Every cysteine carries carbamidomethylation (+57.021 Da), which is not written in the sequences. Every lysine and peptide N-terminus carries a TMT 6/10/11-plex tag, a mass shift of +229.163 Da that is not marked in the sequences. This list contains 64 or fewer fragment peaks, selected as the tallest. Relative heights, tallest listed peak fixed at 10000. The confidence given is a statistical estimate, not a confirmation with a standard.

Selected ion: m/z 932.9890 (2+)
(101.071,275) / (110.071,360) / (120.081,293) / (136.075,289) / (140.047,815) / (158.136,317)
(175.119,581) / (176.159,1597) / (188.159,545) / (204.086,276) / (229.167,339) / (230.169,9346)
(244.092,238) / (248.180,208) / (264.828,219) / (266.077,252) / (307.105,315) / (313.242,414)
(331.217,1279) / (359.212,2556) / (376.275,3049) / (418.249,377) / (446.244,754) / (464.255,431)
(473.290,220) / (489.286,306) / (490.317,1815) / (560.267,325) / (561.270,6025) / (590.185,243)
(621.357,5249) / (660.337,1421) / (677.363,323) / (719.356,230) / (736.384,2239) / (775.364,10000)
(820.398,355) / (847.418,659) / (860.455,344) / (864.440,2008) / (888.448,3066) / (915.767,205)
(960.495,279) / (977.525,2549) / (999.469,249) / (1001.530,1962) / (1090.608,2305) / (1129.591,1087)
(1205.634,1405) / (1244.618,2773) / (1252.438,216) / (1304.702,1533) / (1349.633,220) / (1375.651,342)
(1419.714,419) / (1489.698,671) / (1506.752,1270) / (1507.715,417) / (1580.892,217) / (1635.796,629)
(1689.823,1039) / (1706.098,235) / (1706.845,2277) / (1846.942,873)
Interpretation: ESDVDILQDMNK - 99%
PTMs: only the fixed ones
Elemental formula: C73[13C]8H135N17[15N]2O28S
Precursor mass error: -1.0 ppm
Backbone bonds with an ion: 11 of 11
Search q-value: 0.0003
Source protein: NACHT domain-containing protein (NEMVEDRAFT_v1g240601, A7RTN7)
Location: 237-248
Neutral mass: 1863.963 Da
Stretches of unproven order: none
Marked peaks:
| m/z | ion |
|---|---|
| 376.275 | y(1) |
| 490.317 | y(2) |
| 621.357 | y(3) |
| 736.384 | y(4) |
| 864.440 | y(5) |
| 977.525 | y(6) |
| 1090.608 | y(7) |
| 1205.634 | y(8) |
| 1304.702 | y(9) |
| 1506.752 | y(11) |
| 359.212 | b(1) |
| 446.244 | b(2) |
| 561.270 | b(3) |
| 660.337 | b(4) |
| 775.364 | b(5) |
| 888.448 | b(6) |
| 1001.530 | b(7) |
| 1129.591 | b(8) |
| 1244.618 | b(9) |
| 1375.651 | b(10) |
| 1489.698 | b(11) |
| 473.290 | y(2)-NH3 |
| 719.356 | y(4)-NH3 |
| 847.418 | y(5)-NH3 |
| 960.495 | y(6)-NH3 |
| 331.217 | a(1) |
| 418.249 | a(2) |
| 860.455 | a(6) |
| 244.092 | internal QD |
| 101.071 | Q immonium |
| 230.169 | cleaved tag |

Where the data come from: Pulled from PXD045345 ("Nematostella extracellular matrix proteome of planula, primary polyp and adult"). The sample analysed here came from Nematostella vectensis. Conditions of this sample: material: decellularized mesoglea (extracellular matrix). Proteins were digested with trypsin. Mass spectrometer: Q Exactive.